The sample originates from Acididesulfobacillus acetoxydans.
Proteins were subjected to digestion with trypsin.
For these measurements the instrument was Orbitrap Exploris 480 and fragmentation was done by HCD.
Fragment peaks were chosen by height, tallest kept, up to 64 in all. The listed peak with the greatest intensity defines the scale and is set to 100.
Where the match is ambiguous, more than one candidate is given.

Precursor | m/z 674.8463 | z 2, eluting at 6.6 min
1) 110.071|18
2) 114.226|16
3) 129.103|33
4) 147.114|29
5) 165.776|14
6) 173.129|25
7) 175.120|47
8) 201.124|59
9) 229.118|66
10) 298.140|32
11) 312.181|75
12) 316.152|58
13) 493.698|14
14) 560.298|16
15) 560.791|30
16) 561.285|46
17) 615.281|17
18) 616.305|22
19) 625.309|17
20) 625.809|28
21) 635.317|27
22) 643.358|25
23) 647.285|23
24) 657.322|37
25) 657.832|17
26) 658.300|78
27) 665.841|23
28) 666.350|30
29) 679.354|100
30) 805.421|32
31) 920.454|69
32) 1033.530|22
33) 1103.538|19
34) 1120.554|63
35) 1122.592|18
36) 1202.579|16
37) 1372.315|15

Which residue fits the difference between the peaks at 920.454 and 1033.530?
The peaks are 113.076 apart, matching leucine or isoleucine (L/I) with residue mass 113.084.

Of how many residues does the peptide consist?
It has 11 residues.

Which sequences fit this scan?
VESIDYKETHK (confident, 99%)

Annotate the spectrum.
147.11 y1, 805.42 y6, 920.45 y7, 1033.53 y8, 1120.55 y9, 560.79 y9(2+), 625.31 y10(2+), 229.12 b2, 316.15 b3, 1202.58 b10, 129.10 y1-18, 1103.54 y9-17, 616.31 y10-18(2+), 298.14 b3-18, 201.12 a2, 665.84 parent-18(2+), 110.07 imm. H

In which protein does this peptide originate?
Small ribosomal subunit protein bS18 (rpsR, A0A8S0W1R9), residues 21 to 31.

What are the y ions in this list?
y1, y6, y7, y8, y9 and y10.

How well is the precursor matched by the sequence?
We calculate m/z 674.8408, so the error is +8.2 ppm.

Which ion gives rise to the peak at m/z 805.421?
The m/z 805.421 peak is y6, meaning the last 6 residues (YKETHK), charge 1+.